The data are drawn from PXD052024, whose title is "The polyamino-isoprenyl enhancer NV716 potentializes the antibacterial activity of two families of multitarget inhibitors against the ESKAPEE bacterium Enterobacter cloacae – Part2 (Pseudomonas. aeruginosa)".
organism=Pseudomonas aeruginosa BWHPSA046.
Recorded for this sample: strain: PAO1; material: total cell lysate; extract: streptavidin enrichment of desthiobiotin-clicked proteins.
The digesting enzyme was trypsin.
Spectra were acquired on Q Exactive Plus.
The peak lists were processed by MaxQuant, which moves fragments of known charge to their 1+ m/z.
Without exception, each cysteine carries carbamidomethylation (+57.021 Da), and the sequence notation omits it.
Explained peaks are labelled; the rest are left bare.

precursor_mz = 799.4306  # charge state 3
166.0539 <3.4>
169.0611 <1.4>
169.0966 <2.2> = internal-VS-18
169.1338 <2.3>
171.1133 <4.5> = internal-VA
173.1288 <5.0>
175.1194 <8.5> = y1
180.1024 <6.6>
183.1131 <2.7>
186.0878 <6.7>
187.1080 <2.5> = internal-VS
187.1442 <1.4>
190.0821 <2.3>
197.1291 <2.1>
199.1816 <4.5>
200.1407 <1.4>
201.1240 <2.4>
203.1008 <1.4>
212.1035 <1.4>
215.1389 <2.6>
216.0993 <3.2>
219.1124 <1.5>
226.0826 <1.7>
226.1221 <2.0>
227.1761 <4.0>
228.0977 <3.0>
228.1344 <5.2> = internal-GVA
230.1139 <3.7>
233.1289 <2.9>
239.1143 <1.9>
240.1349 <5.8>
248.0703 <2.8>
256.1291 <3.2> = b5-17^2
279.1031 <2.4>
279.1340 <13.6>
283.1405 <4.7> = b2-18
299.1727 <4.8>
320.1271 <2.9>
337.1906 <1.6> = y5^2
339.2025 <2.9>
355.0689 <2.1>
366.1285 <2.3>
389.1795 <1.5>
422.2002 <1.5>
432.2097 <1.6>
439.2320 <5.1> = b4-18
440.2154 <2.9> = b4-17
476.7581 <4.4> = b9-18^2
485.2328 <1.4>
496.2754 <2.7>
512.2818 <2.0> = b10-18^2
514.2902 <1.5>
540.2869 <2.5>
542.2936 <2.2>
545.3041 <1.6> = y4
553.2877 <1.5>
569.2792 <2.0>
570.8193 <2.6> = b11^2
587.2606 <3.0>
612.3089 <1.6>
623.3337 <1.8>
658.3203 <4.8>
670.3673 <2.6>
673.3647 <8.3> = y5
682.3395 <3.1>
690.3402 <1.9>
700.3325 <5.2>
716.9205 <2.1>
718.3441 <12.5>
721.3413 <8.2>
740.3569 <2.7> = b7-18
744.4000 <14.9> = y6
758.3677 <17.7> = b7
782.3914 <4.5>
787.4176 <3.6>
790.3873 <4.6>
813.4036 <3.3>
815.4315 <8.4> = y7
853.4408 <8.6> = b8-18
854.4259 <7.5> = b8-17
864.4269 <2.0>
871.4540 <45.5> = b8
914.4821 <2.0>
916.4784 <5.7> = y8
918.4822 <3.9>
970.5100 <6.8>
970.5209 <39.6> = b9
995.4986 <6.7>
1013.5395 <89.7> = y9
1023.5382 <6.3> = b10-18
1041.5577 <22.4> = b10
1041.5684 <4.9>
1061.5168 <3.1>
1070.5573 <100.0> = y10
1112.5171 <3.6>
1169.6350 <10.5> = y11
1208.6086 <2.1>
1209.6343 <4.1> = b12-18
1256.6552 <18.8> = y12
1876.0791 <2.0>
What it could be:
1) (+43.01)-EKGVATEIVAVSVGPTAAQEQLR (medium)
2) EK(+43.01)GVATEIVAVSVGPTAAQEQLR (very low)
Protein: Electron transfer flavoprotein subunit beta (etfB, Q9HZP6) | Residues: 51-73 | Measured neutral mass: 2395.270 Da